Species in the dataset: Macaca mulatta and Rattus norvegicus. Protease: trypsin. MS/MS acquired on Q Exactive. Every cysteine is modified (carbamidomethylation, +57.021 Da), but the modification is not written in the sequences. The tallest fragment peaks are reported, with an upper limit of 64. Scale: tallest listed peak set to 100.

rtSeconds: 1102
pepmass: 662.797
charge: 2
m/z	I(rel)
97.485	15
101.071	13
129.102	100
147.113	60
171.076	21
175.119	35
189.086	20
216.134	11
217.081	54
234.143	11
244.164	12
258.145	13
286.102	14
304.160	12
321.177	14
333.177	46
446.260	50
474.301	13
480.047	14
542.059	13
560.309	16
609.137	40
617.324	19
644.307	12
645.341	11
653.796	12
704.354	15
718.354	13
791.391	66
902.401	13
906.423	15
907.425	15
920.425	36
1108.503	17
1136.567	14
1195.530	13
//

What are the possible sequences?
1. TDSTESSGTQSPK | 0.99

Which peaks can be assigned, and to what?
101.071 [Imm-Q] | 129.102 [y1-H2O] | 147.113 [y1] | 189.086 [a2] | 217.081 [b2] | 244.164 [y2] | 286.102 [b3-H2O] | 560.309 [y5] | 617.324 [y6] | 653.796 [parent-H2O++] | 704.354 [y7] | 791.391 [y8] | 920.425 [y9] | 1108.503 [y11]

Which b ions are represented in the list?
b2.